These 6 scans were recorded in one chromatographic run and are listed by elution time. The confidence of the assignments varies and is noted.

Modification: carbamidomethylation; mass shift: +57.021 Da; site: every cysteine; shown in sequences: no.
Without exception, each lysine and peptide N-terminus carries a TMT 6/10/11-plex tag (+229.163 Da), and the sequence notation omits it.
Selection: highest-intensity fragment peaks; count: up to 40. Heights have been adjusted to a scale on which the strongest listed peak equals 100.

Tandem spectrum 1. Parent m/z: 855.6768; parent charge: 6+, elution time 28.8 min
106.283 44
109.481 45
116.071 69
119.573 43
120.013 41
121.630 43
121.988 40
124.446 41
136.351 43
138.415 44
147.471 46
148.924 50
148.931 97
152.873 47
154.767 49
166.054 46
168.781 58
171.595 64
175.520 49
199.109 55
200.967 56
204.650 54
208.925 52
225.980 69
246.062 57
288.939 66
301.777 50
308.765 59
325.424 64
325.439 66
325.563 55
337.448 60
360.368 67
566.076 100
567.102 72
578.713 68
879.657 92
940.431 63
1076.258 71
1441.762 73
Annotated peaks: no assignments
Best match: unassigned

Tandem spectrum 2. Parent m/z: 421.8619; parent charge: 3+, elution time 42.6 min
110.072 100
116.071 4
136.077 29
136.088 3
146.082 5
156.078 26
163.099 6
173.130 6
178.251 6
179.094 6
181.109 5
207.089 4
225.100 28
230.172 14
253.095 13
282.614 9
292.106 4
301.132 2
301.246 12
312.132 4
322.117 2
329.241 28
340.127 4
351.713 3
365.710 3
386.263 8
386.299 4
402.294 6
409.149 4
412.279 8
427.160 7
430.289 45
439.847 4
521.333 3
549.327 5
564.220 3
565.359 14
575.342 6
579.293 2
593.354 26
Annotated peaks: no assignments
Best match: no peptide assigned

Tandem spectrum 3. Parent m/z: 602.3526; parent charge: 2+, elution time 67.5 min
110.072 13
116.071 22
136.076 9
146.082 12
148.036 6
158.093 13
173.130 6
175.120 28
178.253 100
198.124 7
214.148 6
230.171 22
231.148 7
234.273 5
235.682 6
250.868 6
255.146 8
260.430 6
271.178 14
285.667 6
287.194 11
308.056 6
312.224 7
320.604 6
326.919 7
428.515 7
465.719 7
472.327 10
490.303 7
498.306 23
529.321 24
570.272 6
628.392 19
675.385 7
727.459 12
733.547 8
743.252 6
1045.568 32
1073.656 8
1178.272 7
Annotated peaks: {"158.09": "y1-NH3", "175.12": "y1", "230.17": "whole tag", "287.19": "b1", "529.32": "b3", "628.39": "b4", "675.39": "y6", "727.46": "b5"}
Best match: GIEVVTNSR [moderate, 75%]

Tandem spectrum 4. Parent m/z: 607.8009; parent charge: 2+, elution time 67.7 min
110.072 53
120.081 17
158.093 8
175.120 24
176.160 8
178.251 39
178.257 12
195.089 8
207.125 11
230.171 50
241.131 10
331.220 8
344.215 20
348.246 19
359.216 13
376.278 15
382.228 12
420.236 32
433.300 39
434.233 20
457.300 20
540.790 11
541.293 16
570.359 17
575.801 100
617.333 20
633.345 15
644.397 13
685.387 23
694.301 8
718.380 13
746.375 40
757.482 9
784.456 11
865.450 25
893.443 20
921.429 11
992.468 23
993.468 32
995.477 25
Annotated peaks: {"120.08": "immonium F", "158.09": "y1-NH3", "175.12": "y1", "230.17": "whole tag", "344.22": "b1", "457.30": "b2", "575.80": "prec-CH4SO++", "617.33": "b3", "694.30": "y5-CH4SO", "718.38": "a4", "746.38": "b4", "865.45": "a5", "893.44": "b5"}
Best match: NICEFM(ox)R [high, 85%]
Modified residues: oxidation on M6; Precursor mass error: +7.1 ppm; Source protein: ABC transporter related (Dhaf_4465, B8FVR6); Species: Desulfitobacterium hafniense

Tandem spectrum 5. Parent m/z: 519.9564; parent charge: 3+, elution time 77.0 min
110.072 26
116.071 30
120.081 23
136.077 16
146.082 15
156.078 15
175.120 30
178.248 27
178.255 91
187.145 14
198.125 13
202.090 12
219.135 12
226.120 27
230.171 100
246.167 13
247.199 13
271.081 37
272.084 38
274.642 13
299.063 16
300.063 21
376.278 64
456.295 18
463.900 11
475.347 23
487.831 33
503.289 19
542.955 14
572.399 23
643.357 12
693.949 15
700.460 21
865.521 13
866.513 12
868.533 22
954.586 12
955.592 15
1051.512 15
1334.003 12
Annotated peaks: no assignments
Best match: unidentified

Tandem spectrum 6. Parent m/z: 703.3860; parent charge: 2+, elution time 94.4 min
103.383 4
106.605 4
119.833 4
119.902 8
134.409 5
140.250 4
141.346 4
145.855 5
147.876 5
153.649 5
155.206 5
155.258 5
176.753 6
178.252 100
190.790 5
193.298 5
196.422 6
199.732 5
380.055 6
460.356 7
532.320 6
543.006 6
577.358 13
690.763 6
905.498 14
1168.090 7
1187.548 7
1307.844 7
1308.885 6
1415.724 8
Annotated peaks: no assignments
Best match: no reliable match

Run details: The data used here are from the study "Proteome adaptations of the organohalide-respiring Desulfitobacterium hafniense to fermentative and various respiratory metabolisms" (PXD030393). Organism of origin: Desulfitobacterium hafniense DCB-2. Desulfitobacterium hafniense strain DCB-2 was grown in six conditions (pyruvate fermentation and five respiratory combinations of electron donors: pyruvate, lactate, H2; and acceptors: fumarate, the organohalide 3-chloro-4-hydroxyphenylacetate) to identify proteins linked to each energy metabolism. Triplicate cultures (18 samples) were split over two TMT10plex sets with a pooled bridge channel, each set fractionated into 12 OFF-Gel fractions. Experimental condition: strain: DCB-2; material: cells; extract: OFF-Gel peptide fraction; fraction: 08. Enzymatic digestion was performed using trypsin. Spectra were acquired by HCD fragmentation; the instrument was Orbitrap Fusion Lumos.